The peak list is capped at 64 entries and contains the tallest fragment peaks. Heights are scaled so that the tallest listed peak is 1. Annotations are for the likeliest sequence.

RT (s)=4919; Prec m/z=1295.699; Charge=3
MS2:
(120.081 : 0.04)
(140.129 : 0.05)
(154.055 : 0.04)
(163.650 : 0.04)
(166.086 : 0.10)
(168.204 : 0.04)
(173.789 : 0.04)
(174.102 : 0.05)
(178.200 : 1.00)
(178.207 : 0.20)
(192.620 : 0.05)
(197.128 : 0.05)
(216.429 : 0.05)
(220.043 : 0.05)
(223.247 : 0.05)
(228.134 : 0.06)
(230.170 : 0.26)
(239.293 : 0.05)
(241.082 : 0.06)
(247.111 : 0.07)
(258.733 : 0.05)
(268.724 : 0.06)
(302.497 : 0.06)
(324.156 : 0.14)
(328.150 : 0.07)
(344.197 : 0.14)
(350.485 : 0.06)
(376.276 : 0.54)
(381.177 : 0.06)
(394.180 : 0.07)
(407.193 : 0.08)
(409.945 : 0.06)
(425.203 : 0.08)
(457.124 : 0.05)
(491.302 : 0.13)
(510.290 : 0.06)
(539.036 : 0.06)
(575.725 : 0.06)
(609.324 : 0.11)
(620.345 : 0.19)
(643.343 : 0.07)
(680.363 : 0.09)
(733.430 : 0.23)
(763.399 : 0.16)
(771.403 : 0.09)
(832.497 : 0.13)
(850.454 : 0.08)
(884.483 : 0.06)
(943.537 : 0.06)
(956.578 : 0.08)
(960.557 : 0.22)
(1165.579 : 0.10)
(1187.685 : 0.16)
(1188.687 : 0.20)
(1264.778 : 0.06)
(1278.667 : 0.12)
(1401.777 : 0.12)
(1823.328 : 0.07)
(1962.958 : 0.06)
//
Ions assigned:
  376.276 y1 +K(tmt)
  491.302 y2 +D
  620.345 y3 +E
  733.430 y4 +L
  832.497 y5 +V
  960.557 y6 +Q
  1187.685 y8 +NL
  1401.777 y10 +DV
  247.111 b2 +VM(ox)
  394.180 b3 +F
  850.454 b7
  943.537 y6-NH3
  324.156 internal-PPE
  328.150 internal-PET
  344.197 internal-FPV
  425.203 internal-PPET
  609.324 internal-PPETLA
  643.343 internal-PVFLGE
  120.081 imm. F
  230.170 whole tag
  1188.687 y8 M+1
Peptide call: VM(ox)FPVFLGEQIPPETLAATLAELDVNLQVLEDK(tmt)
Probability correct: 90%
Mods: oxidation on M2 and a TMT 6/10/11-plex tag on K33; Monoisotopic mass: 3884.0736 Da; Explained intensity: 47%; Bond coverage: 11 of 32; From protein: Glutathione S-transferase theta-1 (Gstt1, Q64471); Residues: 118-150; Neutral mass: 3884.075 Da; Order taken from the database: V1-M2, P4-L7, G8-L23, D24-V25, N26-L27

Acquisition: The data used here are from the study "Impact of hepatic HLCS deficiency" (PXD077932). Material from Mus musculus was analysed. Experimental condition: run type: fraction series; material: liver; genotype: Hlcs floxed; time: 24 h fasted; tmt mix: eGFP-injected control and iCre-injected Hlcs liver knockout; fraction: 6. Proteolysis was carried out with trypsin. Setup: Orbitrap Fusion Lumos, HCD.